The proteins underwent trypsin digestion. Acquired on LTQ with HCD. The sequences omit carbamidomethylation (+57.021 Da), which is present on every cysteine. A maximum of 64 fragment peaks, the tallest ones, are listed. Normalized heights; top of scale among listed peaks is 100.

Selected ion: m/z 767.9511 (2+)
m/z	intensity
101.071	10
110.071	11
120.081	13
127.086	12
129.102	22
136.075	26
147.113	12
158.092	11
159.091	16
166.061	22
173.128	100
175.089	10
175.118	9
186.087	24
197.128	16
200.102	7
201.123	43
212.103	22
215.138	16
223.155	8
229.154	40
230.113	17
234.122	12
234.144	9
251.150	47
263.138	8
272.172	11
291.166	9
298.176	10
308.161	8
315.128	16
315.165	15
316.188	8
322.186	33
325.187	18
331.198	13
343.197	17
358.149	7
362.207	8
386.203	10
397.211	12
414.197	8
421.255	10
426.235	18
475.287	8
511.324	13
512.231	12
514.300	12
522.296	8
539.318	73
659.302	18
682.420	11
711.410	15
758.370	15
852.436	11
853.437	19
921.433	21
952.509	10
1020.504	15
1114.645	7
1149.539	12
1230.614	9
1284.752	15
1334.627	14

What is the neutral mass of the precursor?
Multiplying (m/z − 1.00728) by 2 gives a neutral mass of 1533.888 Da.

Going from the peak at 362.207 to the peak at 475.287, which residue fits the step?
The separation is 113.080, consistent with leucine or isoleucine (L/I) at residue mass 113.084.

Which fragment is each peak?
251.150 -> b2; 322.186 -> b3; 129.102 -> y1-H2O; 711.410 -> y14++; 1284.752 -> y13; 147.113 -> y1; 110.071 -> immonium H; 101.071 -> immonium Q; 421.255 -> b4; 291.166 -> y3; 522.296 -> b10-NH3++; 362.207 -> y4; 475.287 -> y5; 223.155 -> a2; 1114.645 -> y11

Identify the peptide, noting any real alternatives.
* IHAVQAEVLVLASGK: 99%

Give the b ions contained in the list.
b2, b3 and b4.

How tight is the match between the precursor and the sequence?
Computed m/z 767.9512, giving -0.1 ppm error.